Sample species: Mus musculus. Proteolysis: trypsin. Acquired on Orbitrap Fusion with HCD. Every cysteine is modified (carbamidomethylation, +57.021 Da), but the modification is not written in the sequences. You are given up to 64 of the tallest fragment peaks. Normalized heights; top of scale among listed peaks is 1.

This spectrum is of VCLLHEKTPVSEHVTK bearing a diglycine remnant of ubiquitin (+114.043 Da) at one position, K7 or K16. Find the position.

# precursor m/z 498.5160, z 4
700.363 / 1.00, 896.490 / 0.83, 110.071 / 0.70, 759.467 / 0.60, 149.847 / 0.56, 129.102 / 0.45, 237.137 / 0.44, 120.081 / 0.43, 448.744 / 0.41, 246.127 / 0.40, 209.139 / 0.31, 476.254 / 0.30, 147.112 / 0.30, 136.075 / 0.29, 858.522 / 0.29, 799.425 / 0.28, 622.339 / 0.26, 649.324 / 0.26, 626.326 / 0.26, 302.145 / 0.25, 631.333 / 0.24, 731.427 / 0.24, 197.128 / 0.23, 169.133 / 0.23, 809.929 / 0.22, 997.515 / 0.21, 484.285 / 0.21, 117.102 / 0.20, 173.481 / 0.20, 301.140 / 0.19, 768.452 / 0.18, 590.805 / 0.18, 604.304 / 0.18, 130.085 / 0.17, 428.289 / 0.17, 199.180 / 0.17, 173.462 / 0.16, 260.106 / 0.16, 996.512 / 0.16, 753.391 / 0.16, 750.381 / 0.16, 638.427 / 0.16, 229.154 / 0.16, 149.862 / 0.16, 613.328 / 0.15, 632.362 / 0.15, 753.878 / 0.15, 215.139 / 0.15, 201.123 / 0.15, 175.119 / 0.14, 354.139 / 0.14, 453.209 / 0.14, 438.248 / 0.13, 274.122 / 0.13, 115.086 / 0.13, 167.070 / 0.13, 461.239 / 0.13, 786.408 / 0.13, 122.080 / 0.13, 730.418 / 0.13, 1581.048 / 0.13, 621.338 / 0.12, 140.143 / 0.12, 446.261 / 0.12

K7 accounts for y8²⁺ at 448.744, y6 at 700.363 and y8 at 896.490, which K16 cannot do. The modification lies on K7, hence VCLLHEK(gg)TPVSEHVTK.

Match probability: 99%
Peak identities:
147.11: y1
484.29: y4
613.33: y5
700.36: y6
799.43: y7
896.49: y8
448.74: y8²⁺
997.52: y9
753.39: y12²⁺
809.93: y13²⁺
631.33: y15³⁺
260.11: b2
129.10: y1-H2O
130.09: y1-NH3
354.14: internal SEH
453.21: internal VSEH
649.32: internal PVSEHV
110.07: imm H